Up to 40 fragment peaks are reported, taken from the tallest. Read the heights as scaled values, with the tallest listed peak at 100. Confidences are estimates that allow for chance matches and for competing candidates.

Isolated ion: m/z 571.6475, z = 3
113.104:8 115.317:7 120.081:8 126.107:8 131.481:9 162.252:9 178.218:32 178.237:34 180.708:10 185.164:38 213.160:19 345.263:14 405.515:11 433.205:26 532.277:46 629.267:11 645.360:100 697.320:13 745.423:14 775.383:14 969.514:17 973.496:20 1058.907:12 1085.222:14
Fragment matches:
y3 433.205
y4 532.277
y5 645.360
y8 973.496
b2 213.160
b8 969.514
a2 185.164
Best candidate: VLIDWINDVLVEER (confidence 0.90)
Modified residues: none
Calculated mass: 1711.9145 Da
Precursor error: +3.6 ppm
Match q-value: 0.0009
Neutral mass: 1711.921 Da

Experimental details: The sample was digested using trypsin. Run on Orbitrap Fusion Lumos, fragmented with HCD.